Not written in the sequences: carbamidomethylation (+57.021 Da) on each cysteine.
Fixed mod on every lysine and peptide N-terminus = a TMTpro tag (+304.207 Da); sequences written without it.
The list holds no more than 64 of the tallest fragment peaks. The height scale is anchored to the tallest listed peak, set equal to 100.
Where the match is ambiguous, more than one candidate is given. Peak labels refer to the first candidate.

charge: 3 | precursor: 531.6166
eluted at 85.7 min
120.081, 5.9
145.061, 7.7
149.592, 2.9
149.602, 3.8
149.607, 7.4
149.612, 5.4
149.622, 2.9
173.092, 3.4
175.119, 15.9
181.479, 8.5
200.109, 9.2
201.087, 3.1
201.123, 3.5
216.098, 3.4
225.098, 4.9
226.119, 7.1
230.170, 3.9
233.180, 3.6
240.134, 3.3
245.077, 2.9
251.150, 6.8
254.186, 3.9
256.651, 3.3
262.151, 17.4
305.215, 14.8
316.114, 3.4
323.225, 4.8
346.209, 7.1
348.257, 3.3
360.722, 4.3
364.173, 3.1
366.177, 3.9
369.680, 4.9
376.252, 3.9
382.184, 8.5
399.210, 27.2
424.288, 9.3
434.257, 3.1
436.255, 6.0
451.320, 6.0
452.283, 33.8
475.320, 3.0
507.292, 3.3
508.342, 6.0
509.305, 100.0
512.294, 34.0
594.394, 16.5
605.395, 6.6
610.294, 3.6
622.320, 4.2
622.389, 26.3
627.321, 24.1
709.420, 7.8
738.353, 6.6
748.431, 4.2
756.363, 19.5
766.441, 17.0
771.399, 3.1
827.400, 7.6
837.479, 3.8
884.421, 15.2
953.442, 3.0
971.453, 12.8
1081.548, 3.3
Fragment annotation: 120.081 = immonium F | 145.061 = int SG | 173.092 = int AE-CO | 175.119 = y1 | 200.109 = y3^2 | 201.087 = int AE | 201.123 = int LS | 216.098 = int SGA | 225.098 = int HS | 245.077 = int ED | 251.150 = int IH | 256.651 = y4^2 | 262.151 = y2 | 305.215 = cleaved tag | 316.114 = int AED | 366.177 = int DIH | 369.680 = y6-H2O^2 | 382.184 = y3-NH3 | 399.210 = y3 | 424.288 = a1 | 452.283 = b1 | 509.305 = b2 | 512.294 = y4 | 594.394 = a3 | 610.294 = y5-NH3 | 622.389 = b3 | 627.321 = y5 | 709.420 = b4 | 738.353 = y6-H2O | 748.431 = b5-H2O | 756.363 = y6 | 766.441 = b5 | 827.400 = y7 | 837.479 = b6 | 884.421 = y8 | 953.442 = y9-H2O | 971.453 = y9 | 1081.548 = b8
Best match: FGLSGAEDIHSR
Probability correct: 0.99
Modifications: only the fixed ones | Molecular formula: C63[13C]7H110N18[15N]2O22 | Intensity explained: 81% | Bonds covered: 11 of 11 | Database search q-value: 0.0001 | Protein match: Protein PAXX (Paxx, Q8K0Y7) | Residues whose order the peaks leave open: none

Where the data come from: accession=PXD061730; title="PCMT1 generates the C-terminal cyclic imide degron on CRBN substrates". Species listed for the study: Homo sapiens and Mus musculus. Sample conditions: run type: fraction series; material: hippocampus; tmt channels: wild type and Crbn knockout mice (4 each); fraction: 7. The protease used was trypsin. The fragmentation method was HCD, and the measurements were made on Orbitrap Eclipse.